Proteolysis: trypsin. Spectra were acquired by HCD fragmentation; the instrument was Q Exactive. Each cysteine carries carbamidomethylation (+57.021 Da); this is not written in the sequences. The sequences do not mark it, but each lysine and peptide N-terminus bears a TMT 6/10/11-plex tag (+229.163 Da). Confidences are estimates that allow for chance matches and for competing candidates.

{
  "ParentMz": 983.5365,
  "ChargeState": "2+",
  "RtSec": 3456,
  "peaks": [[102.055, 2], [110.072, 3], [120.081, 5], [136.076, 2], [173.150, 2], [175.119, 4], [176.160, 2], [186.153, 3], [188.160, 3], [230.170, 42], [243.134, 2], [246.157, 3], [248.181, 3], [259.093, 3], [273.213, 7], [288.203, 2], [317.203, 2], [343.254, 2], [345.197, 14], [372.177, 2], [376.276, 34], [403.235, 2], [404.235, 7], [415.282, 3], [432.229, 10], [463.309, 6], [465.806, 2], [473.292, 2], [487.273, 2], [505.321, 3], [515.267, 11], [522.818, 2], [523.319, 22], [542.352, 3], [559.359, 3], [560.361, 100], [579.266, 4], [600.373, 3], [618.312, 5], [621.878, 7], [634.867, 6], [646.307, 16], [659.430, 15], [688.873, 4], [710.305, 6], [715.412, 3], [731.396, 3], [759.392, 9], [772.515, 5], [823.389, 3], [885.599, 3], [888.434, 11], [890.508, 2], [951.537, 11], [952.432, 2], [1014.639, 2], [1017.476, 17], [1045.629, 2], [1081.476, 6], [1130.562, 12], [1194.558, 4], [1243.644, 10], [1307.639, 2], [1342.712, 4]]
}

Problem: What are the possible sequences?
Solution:
- DSM[Oxidation]MIEELLVPSK: very likely

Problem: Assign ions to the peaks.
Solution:
* 560.361 = y3
* 230.170 = cleaved tag
* 376.276 = y1
* 1017.476 = b7-CH4SO
* 646.307 = b4-CH4SO
* 659.430 = y4
* 345.197 = b1
* 1130.562 = b8-CH4SO
* 888.434 = b6-CH4SO
* 515.267 = b3-CH4SO
* 951.537 = parent-CH4SO^2+
* 432.229 = b2
* 1243.644 = b9-CH4SO
* 759.392 = b5-CH4SO
* 404.235 = a2
* 463.309 = y2
* 1081.476 = b7
* 710.305 = b4
* 772.515 = y5
* 579.266 = b3
* 1342.712 = b10-CH4SO
* 1194.558 = b8
* 823.389 = b5
* 885.599 = y6
* 259.093 = int(EE)
* 542.352 = y3-H2O
* 952.432 = b6
* 317.203 = a1
* 1307.639 = b9
* 372.177 = int(IEE)
* 1014.639 = y7
* 243.134 = int(IE)
* 102.055 = imm(E)

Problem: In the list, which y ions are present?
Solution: y1, y2, y3, y4, y5, y6 and y7.

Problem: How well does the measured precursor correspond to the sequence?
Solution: The mass error is +0.8 ppm, as the calculated m/z is 983.5357.

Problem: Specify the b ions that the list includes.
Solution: b1, b2, b3, b4, b5, b6, b7, b8 and b9.